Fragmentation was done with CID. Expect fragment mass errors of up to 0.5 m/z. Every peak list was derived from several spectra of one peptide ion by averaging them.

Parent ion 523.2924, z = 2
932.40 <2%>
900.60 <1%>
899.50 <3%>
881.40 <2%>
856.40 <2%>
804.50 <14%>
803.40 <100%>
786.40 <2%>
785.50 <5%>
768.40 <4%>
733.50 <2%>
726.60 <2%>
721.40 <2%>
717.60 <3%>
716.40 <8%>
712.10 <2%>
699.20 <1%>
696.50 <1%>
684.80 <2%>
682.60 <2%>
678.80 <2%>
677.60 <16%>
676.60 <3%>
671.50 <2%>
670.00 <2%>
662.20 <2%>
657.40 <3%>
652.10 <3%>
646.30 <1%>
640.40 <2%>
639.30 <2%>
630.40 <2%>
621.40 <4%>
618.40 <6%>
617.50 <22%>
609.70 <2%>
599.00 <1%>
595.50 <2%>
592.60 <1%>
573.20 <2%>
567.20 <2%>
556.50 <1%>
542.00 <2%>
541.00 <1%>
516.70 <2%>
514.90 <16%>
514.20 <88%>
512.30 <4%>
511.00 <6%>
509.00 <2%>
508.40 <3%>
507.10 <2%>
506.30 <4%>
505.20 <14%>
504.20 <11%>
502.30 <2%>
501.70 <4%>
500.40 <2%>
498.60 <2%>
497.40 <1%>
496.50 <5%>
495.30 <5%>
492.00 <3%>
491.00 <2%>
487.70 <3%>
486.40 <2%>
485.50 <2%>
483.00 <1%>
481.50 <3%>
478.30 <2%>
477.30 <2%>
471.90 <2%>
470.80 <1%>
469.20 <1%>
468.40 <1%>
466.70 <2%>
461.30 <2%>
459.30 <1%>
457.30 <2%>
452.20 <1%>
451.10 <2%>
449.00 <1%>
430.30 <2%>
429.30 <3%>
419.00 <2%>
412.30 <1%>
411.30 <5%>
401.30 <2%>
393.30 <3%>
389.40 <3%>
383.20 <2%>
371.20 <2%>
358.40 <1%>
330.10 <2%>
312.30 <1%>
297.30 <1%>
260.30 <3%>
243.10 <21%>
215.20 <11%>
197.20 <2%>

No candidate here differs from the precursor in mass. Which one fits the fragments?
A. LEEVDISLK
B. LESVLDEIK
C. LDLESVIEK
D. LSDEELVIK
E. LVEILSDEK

(B)

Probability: 99%
Annotation:
- 803.40: y7+
- 514.20: parent-H2O++
- 617.50: y5+
- 243.10: b2+
- 804.50: y7+ 13C
- 215.20: a2+
- 504.20: y4+
- 716.40: y6+
- 618.40: y5+ 13C
- 785.50: y7-H2O+
- 411.30: b4-H2O+
- 768.40: b7-H2O+
- 657.40: b6+
- 260.30: y2+
- 899.50: b8+
- 717.60: y6+ 13C
- 429.30: b4+
- 330.10: b3+
- 881.40: b8-H2O+
- 412.30: b4-H2O+ 13C
- 900.60: b8+ 13C